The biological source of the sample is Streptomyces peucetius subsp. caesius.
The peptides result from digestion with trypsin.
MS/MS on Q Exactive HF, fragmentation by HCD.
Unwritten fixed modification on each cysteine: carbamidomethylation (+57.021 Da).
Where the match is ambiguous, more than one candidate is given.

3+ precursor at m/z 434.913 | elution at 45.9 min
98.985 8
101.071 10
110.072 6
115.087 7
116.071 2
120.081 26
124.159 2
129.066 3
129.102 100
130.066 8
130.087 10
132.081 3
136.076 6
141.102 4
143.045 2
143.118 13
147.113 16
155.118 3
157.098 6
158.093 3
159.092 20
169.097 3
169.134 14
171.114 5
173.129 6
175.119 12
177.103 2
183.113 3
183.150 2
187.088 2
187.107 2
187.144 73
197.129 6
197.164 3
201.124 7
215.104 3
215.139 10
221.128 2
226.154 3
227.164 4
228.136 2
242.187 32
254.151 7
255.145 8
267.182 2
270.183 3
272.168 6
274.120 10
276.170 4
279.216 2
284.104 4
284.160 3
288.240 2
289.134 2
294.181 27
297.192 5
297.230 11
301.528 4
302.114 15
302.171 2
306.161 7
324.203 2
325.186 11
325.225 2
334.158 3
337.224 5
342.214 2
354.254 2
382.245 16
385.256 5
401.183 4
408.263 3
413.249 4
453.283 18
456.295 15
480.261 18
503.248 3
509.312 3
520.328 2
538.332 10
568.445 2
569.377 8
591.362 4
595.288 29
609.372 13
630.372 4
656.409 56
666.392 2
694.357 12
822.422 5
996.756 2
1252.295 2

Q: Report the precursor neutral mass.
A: 1301.717 Da, i.e. (m/z − 1.00728) × 3.

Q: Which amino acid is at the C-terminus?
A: Lysine (K)

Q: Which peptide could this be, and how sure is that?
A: GVKPVGAVDWFK
Conf.: almost certain
Other candidates: -

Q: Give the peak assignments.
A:
- imm. F, 120.081
- a2, 129.102
- y1-NH3, 130.087
- y1, 147.113
- b2, 157.098
- imm. W, 159.092
- b4-NH3(2+), 183.113
- internal VGA, 228.136
- internal PVG, 254.151
- b3-H2O, 267.182
- y2-H2O, 276.170
- y2, 294.181
- internal PVGA, 325.186
- internal VKP, 325.225
- b4, 382.245
- internal VDW, 401.183
- y3, 480.261
- b6-H2O, 520.328
- b6, 538.332
- b7-H2O, 591.362
- y4, 595.288
- b7, 609.372
- y5, 694.357
- y7, 822.422